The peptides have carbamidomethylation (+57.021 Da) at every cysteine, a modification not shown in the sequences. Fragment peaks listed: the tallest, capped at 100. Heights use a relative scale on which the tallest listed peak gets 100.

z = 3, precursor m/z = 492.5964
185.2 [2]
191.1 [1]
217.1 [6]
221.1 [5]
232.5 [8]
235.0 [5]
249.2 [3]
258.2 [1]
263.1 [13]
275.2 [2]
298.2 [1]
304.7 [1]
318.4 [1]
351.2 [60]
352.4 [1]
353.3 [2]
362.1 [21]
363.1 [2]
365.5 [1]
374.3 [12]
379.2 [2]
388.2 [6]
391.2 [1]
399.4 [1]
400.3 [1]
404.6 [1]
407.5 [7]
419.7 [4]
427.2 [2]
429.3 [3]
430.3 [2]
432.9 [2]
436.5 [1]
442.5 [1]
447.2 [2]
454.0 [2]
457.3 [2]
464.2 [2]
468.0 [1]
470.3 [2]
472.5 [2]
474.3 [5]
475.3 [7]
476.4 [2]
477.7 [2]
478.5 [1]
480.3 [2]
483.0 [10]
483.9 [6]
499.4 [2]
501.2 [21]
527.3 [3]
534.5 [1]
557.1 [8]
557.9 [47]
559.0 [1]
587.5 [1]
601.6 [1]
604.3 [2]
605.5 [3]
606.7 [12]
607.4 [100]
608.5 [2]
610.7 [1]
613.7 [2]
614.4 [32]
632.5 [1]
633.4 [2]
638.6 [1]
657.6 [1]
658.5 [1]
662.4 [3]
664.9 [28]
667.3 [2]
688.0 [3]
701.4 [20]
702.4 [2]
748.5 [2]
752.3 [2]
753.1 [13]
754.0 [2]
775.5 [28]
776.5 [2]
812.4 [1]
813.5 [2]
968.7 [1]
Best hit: TFDKLGIPEAEQK - secure, 99%
Elemental formula: C66H106N16O22
Precursor mass error: +0.4 ppm
Explained intensity: 34%
Source protein: Iron-sulfur cluster assembly SufBD family protein SAV0846 (SAV0846, Q99VF9)
Position in protein: 102-114
Protein's organism: Staphylococcus aureus
Residues whose order the peaks leave open: K4-G6, A10-K13
Ions assigned: 351.2 (y6^2) | 614.4 (y11^2) | 775.5 (b7) | 501.2 (b9^2) | 701.4 (y6) | 557.1 (y10^2) | 388.2 (b7^2) | 474.3 (b4-H2O) | 221.1 (a2) | 249.2 (b2) | 688.0 (y12^2) | 662.4 (b6) | 457.3 (y4-H2O) | 604.3 (y5) | 776.5 (b7 13C) | 702.4 (y6 13C)

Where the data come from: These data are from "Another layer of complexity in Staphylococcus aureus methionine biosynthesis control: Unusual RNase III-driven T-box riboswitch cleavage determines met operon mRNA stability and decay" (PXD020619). Sampled organism(s): Staphylococcus aureus subsp. aureus str. Newman. Proteins were cut into peptides with trypsin. Ions fragmented via CID. Fragment tolerance: 0.5 m/z.